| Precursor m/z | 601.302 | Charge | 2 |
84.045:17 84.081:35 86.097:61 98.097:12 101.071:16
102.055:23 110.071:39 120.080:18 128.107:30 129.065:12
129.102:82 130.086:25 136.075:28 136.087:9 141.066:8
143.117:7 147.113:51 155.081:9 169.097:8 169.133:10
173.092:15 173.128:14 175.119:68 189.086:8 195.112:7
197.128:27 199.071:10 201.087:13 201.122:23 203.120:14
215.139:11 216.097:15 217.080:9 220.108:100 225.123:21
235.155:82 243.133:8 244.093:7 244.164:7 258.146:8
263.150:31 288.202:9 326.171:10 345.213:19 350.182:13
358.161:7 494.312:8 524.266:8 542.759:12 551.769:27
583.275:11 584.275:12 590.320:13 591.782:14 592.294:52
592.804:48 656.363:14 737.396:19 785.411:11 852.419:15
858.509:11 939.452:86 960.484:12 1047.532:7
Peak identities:
* 175.12 = y1 +R
* 590.32 = y6
* 737.40 = y7 +F
* 852.42 = y8 +D
* 939.45 = y9 +S
* 263.15 = b2 +[+26.0157]-VH
* 350.18 = b3 +S
* 98.10 = a1
* 235.16 = a2
* 592.29 = p-H2O^2+
* 110.07 = imm. H
* 120.08 = imm. F
Putative peptide: [+26.0157]-VHSDFTAAATR [about even, 60%]
Observed mass: 1200.589 Da

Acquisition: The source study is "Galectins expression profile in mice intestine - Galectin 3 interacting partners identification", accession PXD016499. Species sampled: Mus musculus. Experimental condition: strain: C57BL/6; material: jejunum enterocytes. Peptides were produced with trypsin as the protease. Ions fragmented via HCD.